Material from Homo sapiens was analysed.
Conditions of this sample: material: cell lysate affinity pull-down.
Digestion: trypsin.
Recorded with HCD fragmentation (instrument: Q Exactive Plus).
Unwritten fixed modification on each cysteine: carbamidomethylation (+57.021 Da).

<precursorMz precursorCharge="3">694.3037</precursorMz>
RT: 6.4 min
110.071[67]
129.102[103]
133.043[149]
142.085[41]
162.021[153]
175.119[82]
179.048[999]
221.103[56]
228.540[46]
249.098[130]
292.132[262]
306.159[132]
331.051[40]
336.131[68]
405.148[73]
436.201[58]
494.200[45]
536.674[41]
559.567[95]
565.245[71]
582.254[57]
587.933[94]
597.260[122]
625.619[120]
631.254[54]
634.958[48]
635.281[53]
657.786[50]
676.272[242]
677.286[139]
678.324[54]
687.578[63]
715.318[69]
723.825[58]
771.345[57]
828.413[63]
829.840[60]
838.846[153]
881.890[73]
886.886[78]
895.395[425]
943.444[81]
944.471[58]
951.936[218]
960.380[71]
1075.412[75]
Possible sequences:
* (-17.03)-QHSSAHSNQDKKDDDILC	almost certain, 99%
Mods: cyclisation to pyroglutamate on the N-terminus
Calculated monoisotopic mass: 2079.8916 Da
Mass error: -1.1 ppm
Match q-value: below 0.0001
Species: Homo sapiens
Stretches of unproven order: Q1-H2, S4-A5, S7-Q9, K11-D13
Fragment annotation: Imm-H 110.071 | Imm-C(cam) 133.043 | y1 179.048 | a2 221.103 | b2 249.098 | y2 292.132 | b3 336.131 | b4-H2O 405.148 | b5 494.200 | b6 631.254 | y5 635.281 | b12-NH3++ 657.786 | b13-NH3++ 715.318 | b13++ 723.825 | b15-H2O++ 829.840 | b15++ 838.846 | b16-NH3++ 886.886 | b16++ 895.395 | b17++ 951.936 | b9 960.380 | b10 1075.412